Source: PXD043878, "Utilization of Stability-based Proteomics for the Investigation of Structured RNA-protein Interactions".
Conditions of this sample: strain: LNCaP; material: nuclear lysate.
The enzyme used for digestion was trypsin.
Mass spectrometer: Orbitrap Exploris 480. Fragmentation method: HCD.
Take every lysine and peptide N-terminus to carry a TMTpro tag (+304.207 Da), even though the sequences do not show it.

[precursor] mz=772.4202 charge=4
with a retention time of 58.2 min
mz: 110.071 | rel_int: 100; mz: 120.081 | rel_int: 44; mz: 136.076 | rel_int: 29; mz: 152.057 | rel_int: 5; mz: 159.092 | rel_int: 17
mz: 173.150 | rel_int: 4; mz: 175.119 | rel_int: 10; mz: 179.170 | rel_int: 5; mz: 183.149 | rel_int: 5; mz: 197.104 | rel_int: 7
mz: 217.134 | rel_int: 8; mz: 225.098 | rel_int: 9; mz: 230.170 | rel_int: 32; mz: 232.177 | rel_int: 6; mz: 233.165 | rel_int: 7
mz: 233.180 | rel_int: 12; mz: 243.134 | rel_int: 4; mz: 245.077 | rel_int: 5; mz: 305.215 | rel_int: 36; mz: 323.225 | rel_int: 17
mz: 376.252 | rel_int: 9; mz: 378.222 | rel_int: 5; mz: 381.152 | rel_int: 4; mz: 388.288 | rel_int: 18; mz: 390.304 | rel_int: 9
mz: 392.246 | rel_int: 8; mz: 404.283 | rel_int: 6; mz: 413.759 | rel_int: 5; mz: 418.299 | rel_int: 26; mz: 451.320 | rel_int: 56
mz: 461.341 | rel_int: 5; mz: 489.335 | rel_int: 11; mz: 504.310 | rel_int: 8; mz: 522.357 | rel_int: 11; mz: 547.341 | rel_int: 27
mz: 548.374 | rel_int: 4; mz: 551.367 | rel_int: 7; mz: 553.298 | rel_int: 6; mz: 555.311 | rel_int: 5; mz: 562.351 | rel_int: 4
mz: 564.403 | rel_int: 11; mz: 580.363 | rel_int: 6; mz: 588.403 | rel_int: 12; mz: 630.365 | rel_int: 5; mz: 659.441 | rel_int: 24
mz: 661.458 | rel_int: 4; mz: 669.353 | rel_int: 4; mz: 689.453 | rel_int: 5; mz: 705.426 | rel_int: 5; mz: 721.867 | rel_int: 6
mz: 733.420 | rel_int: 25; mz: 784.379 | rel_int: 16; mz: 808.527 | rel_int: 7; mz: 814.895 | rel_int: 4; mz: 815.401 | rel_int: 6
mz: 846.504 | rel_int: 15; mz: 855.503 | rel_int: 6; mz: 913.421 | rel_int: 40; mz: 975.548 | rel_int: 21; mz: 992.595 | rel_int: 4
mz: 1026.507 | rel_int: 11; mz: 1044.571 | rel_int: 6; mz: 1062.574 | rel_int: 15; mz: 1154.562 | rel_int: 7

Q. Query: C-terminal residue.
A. Residue: lysine (K).

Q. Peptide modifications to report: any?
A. None to report.

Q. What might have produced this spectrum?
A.
1. IEWLESHQDADIEDFKAK	0.99

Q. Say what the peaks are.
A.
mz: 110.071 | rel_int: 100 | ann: imm(H); mz: 120.081 | rel_int: 44 | ann: imm(F); mz: 136.076 | rel_int: 29 | ann: unknown; mz: 152.057 | rel_int: 5 | ann: unknown; mz: 159.092 | rel_int: 17 | ann: imm(W)
mz: 173.150 | rel_int: 4 | ann: unknown; mz: 175.119 | rel_int: 10 | ann: unknown; mz: 179.170 | rel_int: 5 | ann: unknown; mz: 183.149 | rel_int: 5 | ann: unknown; mz: 197.104 | rel_int: 7 | ann: int. SH-CO
mz: 217.134 | rel_int: 8 | ann: unknown; mz: 225.098 | rel_int: 9 | ann: int. SH; mz: 230.170 | rel_int: 32 | ann: unknown; mz: 232.177 | rel_int: 6 | ann: unknown; mz: 233.165 | rel_int: 7 | ann: unknown
mz: 233.180 | rel_int: 12 | ann: unknown; mz: 243.134 | rel_int: 4 | ann: int. LE; mz: 245.077 | rel_int: 5 | ann: int. ED; mz: 305.215 | rel_int: 36 | ann: intact tag; mz: 323.225 | rel_int: 17 | ann: unknown
mz: 376.252 | rel_int: 9 | ann: unknown; mz: 378.222 | rel_int: 5 | ann: unknown; mz: 381.152 | rel_int: 4 | ann: int. HQD; mz: 388.288 | rel_int: 18 | ann: unknown; mz: 390.304 | rel_int: 9 | ann: a1
mz: 392.246 | rel_int: 8 | ann: unknown; mz: 404.283 | rel_int: 6 | ann: unknown; mz: 413.759 | rel_int: 5 | ann: unknown; mz: 418.299 | rel_int: 26 | ann: b1; mz: 451.320 | rel_int: 56 | ann: y1
mz: 461.341 | rel_int: 5 | ann: unknown; mz: 489.335 | rel_int: 11 | ann: unknown; mz: 504.310 | rel_int: 8 | ann: unknown; mz: 522.357 | rel_int: 11 | ann: y2; mz: 547.341 | rel_int: 27 | ann: b2
mz: 548.374 | rel_int: 4 | ann: unknown; mz: 551.367 | rel_int: 7 | ann: y4^2; mz: 553.298 | rel_int: 6 | ann: unknown; mz: 555.311 | rel_int: 5 | ann: unknown; mz: 562.351 | rel_int: 4 | ann: unknown
mz: 564.403 | rel_int: 11 | ann: unknown; mz: 580.363 | rel_int: 6 | ann: unknown; mz: 588.403 | rel_int: 12 | ann: unknown; mz: 630.365 | rel_int: 5 | ann: unknown; mz: 659.441 | rel_int: 24 | ann: unknown
mz: 661.458 | rel_int: 4 | ann: unknown; mz: 669.353 | rel_int: 4 | ann: unknown; mz: 689.453 | rel_int: 5 | ann: unknown; mz: 705.426 | rel_int: 5 | ann: a3; mz: 721.867 | rel_int: 6 | ann: b9^2
mz: 733.420 | rel_int: 25 | ann: b3; mz: 784.379 | rel_int: 16 | ann: unknown; mz: 808.527 | rel_int: 7 | ann: unknown; mz: 814.895 | rel_int: 4 | ann: b11^2; mz: 815.401 | rel_int: 6 | ann: b11^2 isotope
mz: 846.504 | rel_int: 15 | ann: b4; mz: 855.503 | rel_int: 6 | ann: unknown; mz: 913.421 | rel_int: 40 | ann: unknown; mz: 975.548 | rel_int: 21 | ann: b5; mz: 992.595 | rel_int: 4 | ann: unknown
mz: 1026.507 | rel_int: 11 | ann: unknown; mz: 1044.571 | rel_int: 6 | ann: b6-H2O; mz: 1062.574 | rel_int: 15 | ann: b6; mz: 1154.562 | rel_int: 7 | ann: unknown

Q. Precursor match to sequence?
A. Calculated m/z: 772.4208; error: -0.8 ppm.

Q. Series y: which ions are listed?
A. y1, y2 and y4.

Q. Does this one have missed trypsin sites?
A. 1; cleavage was missed after K16.

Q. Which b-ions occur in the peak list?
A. b1, b2, b3, b4, b5, b6, b9 and b11.